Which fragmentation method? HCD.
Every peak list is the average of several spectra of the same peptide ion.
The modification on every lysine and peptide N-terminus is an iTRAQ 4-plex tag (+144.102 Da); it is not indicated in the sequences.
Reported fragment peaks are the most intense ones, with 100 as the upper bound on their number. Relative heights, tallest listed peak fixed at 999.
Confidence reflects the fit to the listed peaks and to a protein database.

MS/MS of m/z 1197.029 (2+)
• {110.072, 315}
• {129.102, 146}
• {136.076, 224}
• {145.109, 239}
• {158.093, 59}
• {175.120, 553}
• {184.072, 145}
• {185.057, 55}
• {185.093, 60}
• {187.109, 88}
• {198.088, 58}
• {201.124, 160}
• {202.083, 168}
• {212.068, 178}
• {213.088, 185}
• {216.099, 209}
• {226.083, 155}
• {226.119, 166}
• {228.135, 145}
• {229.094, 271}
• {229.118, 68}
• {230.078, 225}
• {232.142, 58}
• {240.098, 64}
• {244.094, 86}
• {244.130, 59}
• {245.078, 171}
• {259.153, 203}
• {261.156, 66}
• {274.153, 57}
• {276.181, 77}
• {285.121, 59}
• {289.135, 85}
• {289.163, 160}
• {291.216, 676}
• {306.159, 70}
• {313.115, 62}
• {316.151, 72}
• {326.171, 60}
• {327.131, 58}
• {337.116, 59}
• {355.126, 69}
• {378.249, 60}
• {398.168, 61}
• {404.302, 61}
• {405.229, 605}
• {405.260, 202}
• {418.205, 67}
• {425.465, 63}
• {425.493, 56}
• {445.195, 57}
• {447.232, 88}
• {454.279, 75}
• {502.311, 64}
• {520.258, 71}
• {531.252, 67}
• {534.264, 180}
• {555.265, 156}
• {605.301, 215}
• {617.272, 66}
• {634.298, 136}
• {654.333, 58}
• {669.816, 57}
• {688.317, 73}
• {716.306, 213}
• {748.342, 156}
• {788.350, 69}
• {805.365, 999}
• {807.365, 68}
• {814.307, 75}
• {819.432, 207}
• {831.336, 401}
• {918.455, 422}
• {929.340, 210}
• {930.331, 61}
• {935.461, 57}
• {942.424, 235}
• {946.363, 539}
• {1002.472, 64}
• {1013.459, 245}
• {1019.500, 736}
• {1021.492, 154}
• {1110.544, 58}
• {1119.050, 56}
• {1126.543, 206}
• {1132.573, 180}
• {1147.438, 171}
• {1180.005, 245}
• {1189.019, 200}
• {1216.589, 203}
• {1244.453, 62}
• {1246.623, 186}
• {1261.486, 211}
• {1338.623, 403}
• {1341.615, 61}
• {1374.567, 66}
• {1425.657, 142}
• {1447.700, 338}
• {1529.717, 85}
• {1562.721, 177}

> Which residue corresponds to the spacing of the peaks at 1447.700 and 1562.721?
Observed difference: 115.021. Matching residue: aspartate (D). Residue mass: 115.027.

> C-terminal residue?
Arginine (R)

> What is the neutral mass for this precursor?
2392.043 Da = 2 × (m/z − 1.00728).

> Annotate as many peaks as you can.
y1	175.12
y2	306.16
y3	405.23
y4	520.26
y5	634.30
y6	748.34
y7	805.37
y8	918.46
y9	1019.50
y10	1132.57
y11	1246.62
y13	1447.70
y14	1562.72
b2	259.15
b6	716.31
b7	831.34
b8	946.36
b10	1147.44
b11	1261.49
b12	1374.57
y1-NH3	158.09
y2-NH3	289.14
y5-NH3	617.27
y9-NH3	1002.47
b7-NH3	814.31
b8-NH3	929.34
b11-NH3	1244.45
a6	688.32
internal SN-H2O	184.07
internal SN	202.08
internal NI	228.14
internal NN	229.09
internal DN	230.08
intact tag	145.11
b8-NH3 iso1	930.33

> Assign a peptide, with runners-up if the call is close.
GGDNNNDDSNNITIGNNDVMR (almost certain)

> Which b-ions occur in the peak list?
b2, b6, b7, b8, b10, b11 and b12.

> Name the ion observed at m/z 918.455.
m/z 918.455 is identified as y8, representing the last 8 residues (IGNNDVMR), charge 1+.

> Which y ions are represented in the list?
y1, y2, y3, y4, y5, y6, y7, y8, y9, y10, y11, y13 and y14.